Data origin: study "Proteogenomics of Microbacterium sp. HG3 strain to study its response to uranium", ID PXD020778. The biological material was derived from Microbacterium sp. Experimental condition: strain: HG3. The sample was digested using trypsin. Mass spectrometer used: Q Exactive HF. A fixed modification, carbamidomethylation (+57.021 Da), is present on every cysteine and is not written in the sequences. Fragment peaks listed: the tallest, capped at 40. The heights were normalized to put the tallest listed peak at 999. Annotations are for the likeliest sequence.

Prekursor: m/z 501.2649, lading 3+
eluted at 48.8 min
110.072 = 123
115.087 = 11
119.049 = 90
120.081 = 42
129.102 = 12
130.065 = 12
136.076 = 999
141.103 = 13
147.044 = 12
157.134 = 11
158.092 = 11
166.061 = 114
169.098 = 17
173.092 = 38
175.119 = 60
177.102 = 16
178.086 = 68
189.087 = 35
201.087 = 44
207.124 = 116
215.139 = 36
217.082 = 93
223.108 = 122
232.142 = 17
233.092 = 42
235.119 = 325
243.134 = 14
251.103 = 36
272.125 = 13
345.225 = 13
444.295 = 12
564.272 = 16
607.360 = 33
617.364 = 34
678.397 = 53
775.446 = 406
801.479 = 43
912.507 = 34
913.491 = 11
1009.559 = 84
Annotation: imm. Y 136.076, y7 775.446, PH internal 235.119, imm. H 110.072, a2 223.108, PH-CO internal 207.124, SE internal 217.082, y9 1009.559, y1 175.119, y6 678.397, b2-H2O 233.092, EL-CO internal 215.139, b2 251.103, SE-CO internal 189.087, y8 912.507, y5 607.360, PA internal 169.098, y2 232.142, EL internal 243.134, PA-CO internal 141.103, y3 345.225, y4 444.295, y1-NH3 158.092
Shortlist: {"YSELPHPAYVLGR": "99%"}
Mods: none
Formula: C70H104N18O19
Precursor mass error: +0.2 ppm
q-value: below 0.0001
Measured neutral mass: 1500.773 Da
Residues whose order the peaks leave open: Y1-S2, E3-L4